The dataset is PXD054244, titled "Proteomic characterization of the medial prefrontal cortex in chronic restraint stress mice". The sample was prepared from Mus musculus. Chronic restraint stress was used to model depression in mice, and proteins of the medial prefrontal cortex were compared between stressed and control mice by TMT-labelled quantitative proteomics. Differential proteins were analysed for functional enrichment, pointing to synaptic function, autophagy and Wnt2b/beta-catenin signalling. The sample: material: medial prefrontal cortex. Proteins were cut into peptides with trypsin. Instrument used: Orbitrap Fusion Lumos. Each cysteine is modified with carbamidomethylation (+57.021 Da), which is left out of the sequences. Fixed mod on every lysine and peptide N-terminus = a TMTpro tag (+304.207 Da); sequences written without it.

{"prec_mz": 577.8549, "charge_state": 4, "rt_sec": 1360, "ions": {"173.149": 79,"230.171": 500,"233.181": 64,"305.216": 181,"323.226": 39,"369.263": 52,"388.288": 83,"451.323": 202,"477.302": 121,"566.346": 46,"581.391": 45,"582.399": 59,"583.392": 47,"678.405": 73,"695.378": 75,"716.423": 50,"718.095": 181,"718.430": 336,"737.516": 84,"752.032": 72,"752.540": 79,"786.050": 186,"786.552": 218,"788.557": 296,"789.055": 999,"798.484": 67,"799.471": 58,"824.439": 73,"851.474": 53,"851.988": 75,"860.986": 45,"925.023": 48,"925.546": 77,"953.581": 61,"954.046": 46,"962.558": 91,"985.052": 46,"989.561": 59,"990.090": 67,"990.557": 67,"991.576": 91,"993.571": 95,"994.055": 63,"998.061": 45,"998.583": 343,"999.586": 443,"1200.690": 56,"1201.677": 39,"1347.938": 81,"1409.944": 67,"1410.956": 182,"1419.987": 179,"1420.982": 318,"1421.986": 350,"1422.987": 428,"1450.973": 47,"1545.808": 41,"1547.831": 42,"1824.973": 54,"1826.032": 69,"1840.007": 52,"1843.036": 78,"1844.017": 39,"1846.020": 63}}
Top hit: KTDVKEEDK
Chance of being right: 0.90
PTMs: only the fixed ones | Monoisotopic mass: 2307.3792 Da | Explained intensity: 12% | Protein match: Histone deacetylase 2 (Hdac2, P70288) | Residues: 458-466 | Organism: Mus musculus
Peak identities:
ion	m/z
y1+	451.32
y2+	566.35
y3+	695.38
y4+	824.44
y6++	678.41
b1+	737.52
b1++	369.26
b3+	953.58
b3++	477.30
tag ion	305.22